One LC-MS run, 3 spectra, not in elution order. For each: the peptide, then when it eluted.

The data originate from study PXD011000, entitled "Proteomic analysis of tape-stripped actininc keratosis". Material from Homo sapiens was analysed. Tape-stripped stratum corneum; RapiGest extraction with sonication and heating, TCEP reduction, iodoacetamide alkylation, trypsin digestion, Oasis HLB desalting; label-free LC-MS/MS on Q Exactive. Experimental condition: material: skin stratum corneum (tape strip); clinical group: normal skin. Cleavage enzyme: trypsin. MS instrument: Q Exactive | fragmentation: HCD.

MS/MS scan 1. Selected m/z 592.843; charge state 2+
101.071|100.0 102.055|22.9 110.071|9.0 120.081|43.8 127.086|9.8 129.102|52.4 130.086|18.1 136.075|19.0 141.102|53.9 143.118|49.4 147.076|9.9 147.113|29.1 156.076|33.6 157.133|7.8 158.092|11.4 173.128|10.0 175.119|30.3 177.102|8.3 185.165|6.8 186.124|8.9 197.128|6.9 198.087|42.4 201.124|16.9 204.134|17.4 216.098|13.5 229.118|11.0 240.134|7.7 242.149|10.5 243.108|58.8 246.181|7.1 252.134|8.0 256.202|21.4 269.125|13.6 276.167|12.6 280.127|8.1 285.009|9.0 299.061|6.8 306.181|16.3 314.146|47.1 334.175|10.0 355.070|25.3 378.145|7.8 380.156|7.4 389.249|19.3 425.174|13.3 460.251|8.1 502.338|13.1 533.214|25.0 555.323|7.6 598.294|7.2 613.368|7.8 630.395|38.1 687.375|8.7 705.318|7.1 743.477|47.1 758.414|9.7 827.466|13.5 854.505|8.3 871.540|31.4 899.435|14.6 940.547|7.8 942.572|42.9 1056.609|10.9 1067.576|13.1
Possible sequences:
#1 [Carbamidomethyl]-ANAQIQILTR - fairly high
Matched peaks: 101.071 -> a1; 243.108 -> b2; 743.477 -> y6; 314.146 -> b3; 942.572 -> y8; 630.395 -> y5; 871.540 -> y7; 175.119 -> y1; 389.249 -> y3; 425.174 -> b4-NH3; 502.338 -> y4; 276.167 -> y2; 158.092 -> y1-NH3; 1056.609 -> y9; 854.505 -> y7-NH3; 613.368 -> y5-NH3
Recorded at 85.0 min

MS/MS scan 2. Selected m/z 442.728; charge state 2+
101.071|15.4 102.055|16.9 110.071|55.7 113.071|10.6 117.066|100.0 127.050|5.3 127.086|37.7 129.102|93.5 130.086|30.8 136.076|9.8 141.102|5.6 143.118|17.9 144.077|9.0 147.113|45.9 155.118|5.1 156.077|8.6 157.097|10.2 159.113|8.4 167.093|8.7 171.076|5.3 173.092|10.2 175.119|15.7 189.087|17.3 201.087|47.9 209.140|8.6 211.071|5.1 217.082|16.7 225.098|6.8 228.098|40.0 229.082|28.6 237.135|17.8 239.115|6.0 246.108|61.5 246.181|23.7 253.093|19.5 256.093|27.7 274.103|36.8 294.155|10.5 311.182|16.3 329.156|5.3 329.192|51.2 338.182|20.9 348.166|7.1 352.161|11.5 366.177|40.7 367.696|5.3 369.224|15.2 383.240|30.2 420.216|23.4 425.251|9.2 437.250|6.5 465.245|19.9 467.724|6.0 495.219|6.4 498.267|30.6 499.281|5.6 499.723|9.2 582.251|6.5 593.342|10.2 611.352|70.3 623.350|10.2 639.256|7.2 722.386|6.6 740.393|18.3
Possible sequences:
#1 [Carbamidomethyl]-SEIDHVK - fairly high
Matched peaks: 117.066 -> a1; 129.102 -> y1-H2O; 611.352 -> y5; 246.108 -> a2; 110.071 -> imm(H); 147.113 -> y1; 366.177 -> internal IDH; 274.103 -> b2; 130.086 -> y1-NH3; 498.267 -> y4; 383.240 -> y3; 256.093 -> b2-H2O; 246.181 -> y2; 465.245 -> internal IDHV; 253.093 -> internal DH; 740.393 -> y6; 237.135 -> internal HV; 102.055 -> imm(E); 352.161 -> internal DHV; 593.342 -> y5-H2O; 209.140 -> internal HV-CO; 225.098 -> internal DH-CO; 722.386 -> y6-H2O; 495.219 -> internal EIDH
Recorded at 42.5 min

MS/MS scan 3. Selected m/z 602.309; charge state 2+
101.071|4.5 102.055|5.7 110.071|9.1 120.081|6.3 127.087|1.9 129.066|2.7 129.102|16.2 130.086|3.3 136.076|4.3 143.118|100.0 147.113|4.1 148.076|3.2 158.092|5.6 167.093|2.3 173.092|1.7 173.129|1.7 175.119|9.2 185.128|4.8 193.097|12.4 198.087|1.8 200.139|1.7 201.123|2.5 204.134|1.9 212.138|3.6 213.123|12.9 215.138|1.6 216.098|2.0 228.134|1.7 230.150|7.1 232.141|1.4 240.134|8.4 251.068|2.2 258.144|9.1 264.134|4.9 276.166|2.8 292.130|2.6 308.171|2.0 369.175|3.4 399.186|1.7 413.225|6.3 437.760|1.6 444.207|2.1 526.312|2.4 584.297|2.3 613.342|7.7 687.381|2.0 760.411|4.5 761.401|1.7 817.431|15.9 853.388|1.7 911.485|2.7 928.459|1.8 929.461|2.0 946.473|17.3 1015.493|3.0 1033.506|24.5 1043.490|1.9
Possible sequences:
#1 [Carbamidomethyl]-LSEGFSIHTR - fairly high
Matched peaks: 143.118 -> a1; 1033.506 -> y9; 946.473 -> y8; 817.431 -> y7; 175.119 -> y1; 110.071 -> imm(H); 258.144 -> b2; 240.134 -> b2-H2O; 613.342 -> y5; 230.150 -> a2; 120.081 -> imm(F); 413.225 -> y3; 102.055 -> imm(E); 158.092 -> y1-NH3; 760.411 -> y6; 369.175 -> b3-H2O; 1015.493 -> y9-H2O; 276.166 -> y2; 292.130 -> internal GFS; 201.123 -> internal SI; 526.312 -> y4; 444.207 -> b4; 929.461 -> b8 isotope; 928.459 -> b8; 173.129 -> internal SI-CO
Recorded at 72.3 min